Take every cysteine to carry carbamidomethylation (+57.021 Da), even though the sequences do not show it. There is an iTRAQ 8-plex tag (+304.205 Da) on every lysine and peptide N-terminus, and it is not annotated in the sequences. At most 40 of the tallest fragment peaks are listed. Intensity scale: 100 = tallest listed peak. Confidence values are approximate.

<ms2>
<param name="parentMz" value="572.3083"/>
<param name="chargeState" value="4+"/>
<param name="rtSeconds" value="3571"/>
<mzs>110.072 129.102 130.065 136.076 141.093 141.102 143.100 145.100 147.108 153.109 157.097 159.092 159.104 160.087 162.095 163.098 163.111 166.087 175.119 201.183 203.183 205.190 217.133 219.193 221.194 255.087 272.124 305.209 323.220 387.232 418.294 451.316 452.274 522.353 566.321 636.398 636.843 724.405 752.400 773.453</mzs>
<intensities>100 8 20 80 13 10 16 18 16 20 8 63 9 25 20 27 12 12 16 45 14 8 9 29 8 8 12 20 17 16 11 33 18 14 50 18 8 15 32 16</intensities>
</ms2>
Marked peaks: 451.316 y1, 522.353 y2, 636.398 y3, 773.453 y4, 387.232 y4^2, 636.843 y9^2, 452.274 b1, 566.321 b2, 752.400 b3, 724.405 a3, 129.102 internal GV-CO, 157.097 internal GV, 272.124 internal VDG, 110.072 H immonium, 136.076 Y immonium, 159.092 W immonium, 305.209 cleaved tag
Candidate: FNWYVDGVEVHNAK [99%]
Modifications: only the fixed ones | Elemental formula: C92[13C]14H156N26[15N]2O28 | Calculated monoisotopic mass: 2285.2054 Da | Precursor mass error: -0.6 ppm | Matched intensity: 57% | Measured neutral mass: 2285.204 Da | Peptide ends: one end was not made by the enzyme | Residues the ladder does not order: Y4-V5, D6-V10

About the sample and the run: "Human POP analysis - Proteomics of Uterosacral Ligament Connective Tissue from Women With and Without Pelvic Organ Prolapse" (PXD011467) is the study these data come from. The sample was sourced from Homo sapiens. Digested with trypsin. Instrument for these spectra: Q Exactive.